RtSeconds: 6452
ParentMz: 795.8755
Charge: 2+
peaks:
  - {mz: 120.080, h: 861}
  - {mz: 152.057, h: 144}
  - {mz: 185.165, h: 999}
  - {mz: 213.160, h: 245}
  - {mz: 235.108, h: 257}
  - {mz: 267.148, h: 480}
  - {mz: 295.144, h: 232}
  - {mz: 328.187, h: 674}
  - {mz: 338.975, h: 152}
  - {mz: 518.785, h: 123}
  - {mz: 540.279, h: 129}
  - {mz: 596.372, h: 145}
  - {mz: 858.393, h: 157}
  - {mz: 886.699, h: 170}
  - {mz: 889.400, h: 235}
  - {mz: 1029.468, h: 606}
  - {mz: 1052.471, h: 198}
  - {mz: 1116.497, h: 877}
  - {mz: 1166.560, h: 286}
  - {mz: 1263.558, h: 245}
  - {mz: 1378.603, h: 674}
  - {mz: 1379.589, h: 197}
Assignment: VIDFSGNYEDYLR, probability 0.90
Modifications: none
Chemical formula: C72H103N17O24
Precursor mass error: +0.2 ppm
Explained intensity: 69%
Cleavages seen: 5 of 12
Observed mass: 1589.736 Da
Annotation:
m/z 858.393: y(6)
m/z 1029.468: y(8)
m/z 1116.497: y(9)
m/z 1263.558: y(10)
m/z 1378.603: y(11)
m/z 213.160: b(2)
m/z 328.187: b(3)
m/z 185.165: a(2)
m/z 235.108: int(FS)
m/z 120.080: F immonium

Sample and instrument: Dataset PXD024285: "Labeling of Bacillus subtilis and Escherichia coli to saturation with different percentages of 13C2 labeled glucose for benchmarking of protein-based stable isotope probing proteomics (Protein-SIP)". The study's record names Escherichia coli and Bacillus subtilis subsp. subtilis 6051-HGW. Sample conditions: strain: K12; material: cells; medium: M9 minimal medium with glucose; treatment: glucose-2-13C labeling; dose: 0% 13C2 glucose (natural abundance). Proteins were cut into peptides with trypsin. These are HCD spectra acquired on Q Exactive Plus.